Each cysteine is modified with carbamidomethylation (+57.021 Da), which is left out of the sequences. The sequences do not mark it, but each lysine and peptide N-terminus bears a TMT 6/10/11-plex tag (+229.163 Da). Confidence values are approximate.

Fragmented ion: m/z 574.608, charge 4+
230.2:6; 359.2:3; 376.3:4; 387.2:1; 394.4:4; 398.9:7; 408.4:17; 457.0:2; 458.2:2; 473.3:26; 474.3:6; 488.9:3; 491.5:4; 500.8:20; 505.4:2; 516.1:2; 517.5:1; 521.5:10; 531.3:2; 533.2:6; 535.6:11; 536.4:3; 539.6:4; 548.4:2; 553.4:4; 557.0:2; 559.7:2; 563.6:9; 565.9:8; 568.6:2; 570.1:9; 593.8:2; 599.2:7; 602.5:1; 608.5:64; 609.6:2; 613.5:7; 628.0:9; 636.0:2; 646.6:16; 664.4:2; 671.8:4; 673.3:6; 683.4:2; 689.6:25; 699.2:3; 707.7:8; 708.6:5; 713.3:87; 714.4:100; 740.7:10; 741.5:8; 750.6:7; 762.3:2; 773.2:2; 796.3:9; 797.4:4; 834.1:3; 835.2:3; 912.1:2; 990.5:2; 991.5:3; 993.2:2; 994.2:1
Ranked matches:
1. EVKPETKPPEPK: confident, 99%
PTMs: only the fixed ones
Matched intensity: 37%
Cleavages seen: 7 of 11
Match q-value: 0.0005
Species: Mus musculus
Observed mass: 2294.403 Da
Order taken from the database: P4-E5, T6-K7, P8-E10
Interpreted peaks: 376.3 (y1) | 473.3 (y2) | 796.3 (y5) | 628.0 (y7++) | 740.7 (y9++) | 646.6 (y11+++) | 359.2 (b1) | 458.2 (b2) | 408.4 (b3++) | 521.5 (b5++) | 750.6 (b7++) | 500.8 (b7+++) | 912.1 (b10++) | 608.5 (b10+++) | 570.1 (parent-H2O++++) | 474.3 (y2 13C) | 797.4 (y5 13C)

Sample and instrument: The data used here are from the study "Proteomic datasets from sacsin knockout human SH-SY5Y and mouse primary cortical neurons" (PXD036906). This sample is of Mus musculus origin. The protein sample was treated with trypsin for digestion. Fragmentation | CID. Expect fragment mass errors of up to 0.5 m/z.